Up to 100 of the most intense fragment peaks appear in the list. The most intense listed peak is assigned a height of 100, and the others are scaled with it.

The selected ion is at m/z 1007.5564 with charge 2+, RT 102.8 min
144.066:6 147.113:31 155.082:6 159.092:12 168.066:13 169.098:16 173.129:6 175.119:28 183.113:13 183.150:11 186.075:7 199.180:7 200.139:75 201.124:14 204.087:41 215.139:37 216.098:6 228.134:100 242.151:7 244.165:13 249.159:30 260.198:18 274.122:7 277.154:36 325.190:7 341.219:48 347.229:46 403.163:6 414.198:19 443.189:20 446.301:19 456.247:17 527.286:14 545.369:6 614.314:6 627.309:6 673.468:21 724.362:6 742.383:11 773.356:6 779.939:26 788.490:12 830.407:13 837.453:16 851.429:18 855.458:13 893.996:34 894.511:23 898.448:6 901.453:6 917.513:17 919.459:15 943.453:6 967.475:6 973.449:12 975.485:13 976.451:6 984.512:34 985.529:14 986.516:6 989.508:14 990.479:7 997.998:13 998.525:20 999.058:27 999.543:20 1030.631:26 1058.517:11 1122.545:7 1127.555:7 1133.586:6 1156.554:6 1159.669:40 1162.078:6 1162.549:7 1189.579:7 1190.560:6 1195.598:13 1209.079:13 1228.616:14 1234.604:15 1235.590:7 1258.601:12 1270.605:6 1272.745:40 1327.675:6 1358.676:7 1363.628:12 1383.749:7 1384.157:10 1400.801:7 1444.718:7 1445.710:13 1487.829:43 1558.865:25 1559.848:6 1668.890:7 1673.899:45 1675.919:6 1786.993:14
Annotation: 147.113 = y1; 260.198 = y2; 347.229 = y3; 446.301 = y4; 545.369 = y5; 673.468 = y6; 788.490 = y7; 1030.631 = y9; 1159.669 = y10; 1272.745 = y11; 1400.801 = y12; 1487.829 = y13; 1558.865 = y14; 779.939 = y14²⁺; 1673.899 = y15; 837.453 = y15²⁺; 1786.993 = y16; 893.996 = y16²⁺; 228.134 = b2; 341.219 = b3; 456.247 = b4; 527.286 = b5; 614.314 = b6; 742.383 = b7; 855.458 = b8; 984.512 = b9; 724.362 = b7-H2O; 967.475 = b9-NH3; 200.139 = a2; 999.058 = p-NH3²⁺; 173.129 = internal SI-CO; 183.113 = internal SI-H2O; 201.124 = internal SI; 216.098 = internal SQ; 242.151 = internal QL
Peptide: NLIDASQLELEDKVVSIK
Assignment confidence: almost certain
Chemical formula: C88H152N22O31; Theoretical neutral mass: 2013.0994 Da; Explained intensity: 53%; Bond coverage: 15 of 17; Order taken from the database: N1-L2, L10-E11

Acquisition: Enzyme: trypsin.